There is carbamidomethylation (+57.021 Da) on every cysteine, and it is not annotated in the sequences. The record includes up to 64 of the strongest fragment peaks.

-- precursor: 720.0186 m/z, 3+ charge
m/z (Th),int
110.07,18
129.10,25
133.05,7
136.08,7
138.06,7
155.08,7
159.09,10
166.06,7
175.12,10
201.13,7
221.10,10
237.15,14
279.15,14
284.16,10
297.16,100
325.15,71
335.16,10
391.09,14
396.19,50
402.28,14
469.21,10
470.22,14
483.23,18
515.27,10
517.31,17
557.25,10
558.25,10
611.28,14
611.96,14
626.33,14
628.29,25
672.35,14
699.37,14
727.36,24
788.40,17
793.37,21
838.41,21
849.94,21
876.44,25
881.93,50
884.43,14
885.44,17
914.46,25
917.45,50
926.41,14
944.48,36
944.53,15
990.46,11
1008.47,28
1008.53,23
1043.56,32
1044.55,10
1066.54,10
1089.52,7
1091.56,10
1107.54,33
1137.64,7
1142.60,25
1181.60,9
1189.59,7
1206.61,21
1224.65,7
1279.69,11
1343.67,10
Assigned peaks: 110.07: imm H | 175.12: y(1) | 297.16: a(4) | 325.15: b(4) | 396.19: b(5) | 402.28: y(3) | 483.23: b(6) | 517.31: y(4) | 672.35: y(11)^2+ | 727.36: y(12)-H2O^2+ | 838.41: y(14)^2+ | 881.93: y(15)^2+ | 885.44: y(16)-CH4SO^2+ | 917.45: y(16)^2+ | 944.48: y(8)-CH4SO | 990.46: y(8)-H2O | 1008.47: y(8) | 1089.52: y(9)-H2O | 1107.54: y(9) | 1189.59: y(10)-NH3 | 1206.61: y(10) | 1343.67: y(11)
Peptide call: (pyro)-QGGVASGFQHVVTNEM(ox)DVKR
Certainty: high, 99%
Mods: cyclisation to pyroglutamate on the N-terminus and oxidation on M16; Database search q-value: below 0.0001; Precursor neutral mass: 2157.034 Da

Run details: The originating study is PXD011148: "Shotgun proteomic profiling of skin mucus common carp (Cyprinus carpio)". organism=Cyprinus carpio. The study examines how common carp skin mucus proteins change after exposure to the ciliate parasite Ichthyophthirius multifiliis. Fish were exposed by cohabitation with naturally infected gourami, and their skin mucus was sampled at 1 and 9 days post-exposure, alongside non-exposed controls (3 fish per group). Sample details: material: skin mucus; treatment: non-exposed control; group: non-exposed control. Digested with trypsin. Spectra were acquired on TripleTOF 5600.